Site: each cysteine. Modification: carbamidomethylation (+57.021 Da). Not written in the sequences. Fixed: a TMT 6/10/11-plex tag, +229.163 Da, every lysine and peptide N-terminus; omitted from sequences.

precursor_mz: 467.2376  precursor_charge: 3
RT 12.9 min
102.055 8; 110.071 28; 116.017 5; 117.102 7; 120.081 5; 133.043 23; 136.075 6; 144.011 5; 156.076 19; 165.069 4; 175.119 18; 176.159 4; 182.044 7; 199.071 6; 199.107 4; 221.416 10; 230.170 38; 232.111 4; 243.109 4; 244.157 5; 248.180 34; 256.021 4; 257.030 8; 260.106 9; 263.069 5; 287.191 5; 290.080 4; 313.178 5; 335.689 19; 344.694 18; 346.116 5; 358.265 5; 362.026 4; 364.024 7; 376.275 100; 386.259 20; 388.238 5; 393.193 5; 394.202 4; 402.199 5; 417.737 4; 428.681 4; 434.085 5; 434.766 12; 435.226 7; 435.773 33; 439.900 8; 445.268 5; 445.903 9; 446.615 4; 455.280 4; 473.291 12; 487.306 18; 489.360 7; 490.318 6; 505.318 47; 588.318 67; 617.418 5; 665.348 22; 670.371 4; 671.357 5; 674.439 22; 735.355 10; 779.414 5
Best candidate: GVSDM(ox)CEK
Estimated confidence: confident
Modified residues: oxidation on M5
Elemental formula: C51[13C]8H100N12[15N]2O20S2
Theoretical neutral mass: 1398.6889 Da
Mass error: +1.5 ppm
Share of listed intensity explained: 49%
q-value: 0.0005
Order not fixed by the main ion series: none
Peaks accounted for:
- y1, 376.275
- b4, 588.318
- y2, 505.318
- tag ion, 230.170
- Imm-C(cam), 133.043
- y3, 665.348
- b2, 386.259
- y2-H2O, 487.306
- b3, 473.291
- b5, 735.355
- prec-CH4SO+++, 445.903
- Imm-E, 102.055
- b5-CH4SO, 671.357
- a2, 358.265
- y2-H2O++, 244.157
- b1, 287.191
- b3-H2O, 455.280

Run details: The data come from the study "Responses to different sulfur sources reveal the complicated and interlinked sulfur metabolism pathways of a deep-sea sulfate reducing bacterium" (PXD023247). The biological material was derived from Oceanidesulfovibrio marinus. Sample details: run type: fraction series; strain: CS1; material: cells. Proteins were subjected to digestion with trypsin. The fragmentation method was HCD, and the measurements were made on Q Exactive Plus.